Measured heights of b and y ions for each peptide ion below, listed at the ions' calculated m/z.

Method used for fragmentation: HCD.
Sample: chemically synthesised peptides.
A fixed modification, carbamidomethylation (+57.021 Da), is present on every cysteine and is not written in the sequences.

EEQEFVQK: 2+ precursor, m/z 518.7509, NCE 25
147.113 51 y1
259.092 21 b2
261.158 1 y4²⁺
275.171 60 y2
374.240 62 y3
387.151 4 b3
389.708 34 y6²⁺
454.230 3 y7²⁺
516.194 4 b4
521.308 100 y4
650.351 81 y5
663.262 4 b5
778.409 58 y6
890.389 2 b7
907.452 3 y7

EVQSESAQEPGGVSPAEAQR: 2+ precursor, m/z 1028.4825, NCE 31
175.119 6 y1
229.118 2 b2
303.178 4 y2
357.177 8 b3
374.215 11 y3
444.209 4 b4
503.257 2 y4
534.775 2 y11²⁺
573.251 3 b5
660.284 3 b6
671.347 24 y6
731.321 4 b7
758.379 26 y7
857.448 3 y8
859.379 4 b8
914.469 5 y9
988.422 7 b9
1068.543 100 y11
1197.586 16 y12
1325.644 11 y13
1396.682 7 y14
1483.714 11 y15
1612.756 2 y16
1699.788 3 y17

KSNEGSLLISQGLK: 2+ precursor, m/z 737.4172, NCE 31
147.113 39 y1
216.134 17 b2
260.197 16 y2
317.218 45 y3
330.177 8 b3
415.224 4 b8²⁺
445.277 21 y4
459.220 18 b4
471.766 5 b9²⁺
515.282 8 b10²⁺
516.241 2 b5
532.309 100 y5
579.312 2 b11²⁺
603.273 9 b6
607.822 14 b12²⁺
645.393 53 y6
664.364 2 b13²⁺
716.357 21 b7
758.477 50 y7
829.441 38 b8
871.561 28 y8
942.525 39 b9
958.593 28 y9
1015.615 85 y10
1029.557 10 b10
1144.657 27 y11
1157.616 5 b11
1214.638 21 b12
1258.700 39 y12
1327.722 19 b13
1345.732 64 y13

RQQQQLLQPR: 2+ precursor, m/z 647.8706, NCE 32
175.119 22 y1
272.172 51 y2
285.167 9 b2
335.175 23 b5²⁺
391.717 22 b6²⁺
400.230 11 y3
413.226 8 b3
448.259 8 b7²⁺
512.288 2 b8²⁺
513.314 13 y4
541.284 9 b4
560.815 10 b9²⁺
569.820 4 y9²⁺
626.398 13 y5
669.343 32 b5
754.457 19 y6
782.427 39 b6
882.516 14 y7
895.511 55 b7
1010.574 22 y8
1023.569 100 b8
1120.622 10 b9
1138.633 60 y9

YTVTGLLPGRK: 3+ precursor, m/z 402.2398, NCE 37
147.113 1 y1
229.148 17 y4²⁺
265.118 6 b2
285.690 2 y5²⁺
303.214 2 y2
342.232 1 y6²⁺
360.235 13 y3
364.187 1 b3
370.742 1 y7²⁺
421.266 2 y8²⁺
457.288 100 y4
465.234 1 b4
470.801 1 y9²⁺
522.256 1 b5
570.372 16 y5
635.340 1 b6
683.456 3 y6
740.478 12 y7
841.525 13 y8

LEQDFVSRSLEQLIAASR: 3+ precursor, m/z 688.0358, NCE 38
175.119 64 y1
243.134 49 b2
262.151 5 y2
333.188 18 y3
371.193 21 b3
404.225 62 y4
486.219 3 b4
517.309 63 y5
630.393 32 y6
665.875 47 y12²⁺
715.410 39 y13²⁺
758.452 25 y7
788.944 100 y14²⁺
846.457 77 y15²⁺
887.495 17 y8
910.487 96 y16²⁺
975.008 25 y17²⁺
1000.579 10 y9
1062.521 14 b9
1087.611 18 y10
1304.648 11 b11
1432.707 4 b12

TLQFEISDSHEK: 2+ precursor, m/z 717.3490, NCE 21
147.113 4 y1
215.139 23 b2
276.155 4 y2
343.198 30 b3
413.214 3 y3
490.266 9 b4
500.246 10 y4
546.254 1 y9²⁺
610.283 100 y10²⁺
615.273 9 y5
619.309 14 b5
666.825 9 y11²⁺
702.305 38 y6
732.393 11 b6
815.389 26 y7
819.425 3 b7
934.452 3 b8
944.432 29 y8
1021.484 1 b9
1091.500 56 y9
1158.543 3 b10
1219.559 24 y10
1287.585 4 b11